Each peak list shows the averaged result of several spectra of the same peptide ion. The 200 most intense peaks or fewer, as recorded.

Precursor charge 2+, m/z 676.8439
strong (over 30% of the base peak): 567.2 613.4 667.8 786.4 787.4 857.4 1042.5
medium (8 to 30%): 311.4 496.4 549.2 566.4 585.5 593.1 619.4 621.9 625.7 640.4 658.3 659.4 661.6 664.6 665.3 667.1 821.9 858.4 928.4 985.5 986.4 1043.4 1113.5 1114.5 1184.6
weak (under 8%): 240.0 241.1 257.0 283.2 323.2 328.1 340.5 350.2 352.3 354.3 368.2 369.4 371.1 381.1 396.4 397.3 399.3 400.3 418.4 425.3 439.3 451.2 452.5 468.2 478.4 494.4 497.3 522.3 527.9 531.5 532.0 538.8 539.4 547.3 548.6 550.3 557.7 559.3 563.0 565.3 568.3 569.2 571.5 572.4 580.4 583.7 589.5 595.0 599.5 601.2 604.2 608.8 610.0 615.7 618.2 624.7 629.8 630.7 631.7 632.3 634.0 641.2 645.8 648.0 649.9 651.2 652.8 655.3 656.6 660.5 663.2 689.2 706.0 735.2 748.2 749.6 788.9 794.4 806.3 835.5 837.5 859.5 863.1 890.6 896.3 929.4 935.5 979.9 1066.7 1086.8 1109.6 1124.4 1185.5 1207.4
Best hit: PAAAGGAAPAAEEAAK
P(correct): 0.99
Other candidates: none in contention
Chemical formula: C57H93N17O21 | Cleavages seen: 9 of 15 | Protein match: Large ribosomal subunit protein P2C (rpp203, O14317) | Protein positions: 76-91 | Order taken from the database: P1-A2, P9-A11, E13-K16
Peak assignments: a4 at 283.2, b5-H2O at 350.2, b5 at 368.2, b6 at 425.3, a7 at 468.2, b7 at 496.4, b7 iso1 at 497.3, y5 at 547.3, b8-H2O at 549.2, b8-H2O iso1 at 550.3, b8 at 567.2, b8 iso1 at 568.3, y14 2+ at 593.1, y15-H2O 2+ at 619.4, p-H2O 2+ at 667.8, y8 at 786.4, y8 iso1 at 787.4, y9 at 857.4, y9 iso1 at 858.4, y10 at 928.4, y10 iso1 at 929.4, b12 at 935.5, y11 at 985.5, y11 iso1 at 986.4, y12 at 1042.5, y12 iso1 at 1043.4, y13 at 1113.5, y13 iso1 at 1114.5, y14 at 1184.6, y14 iso1 at 1185.5

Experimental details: The sample was obtained from Schizosaccharomyces pombe. Spectra were acquired by CID fragmentation. Fragments were measured at unit resolution, so match them within 0.5 m/z.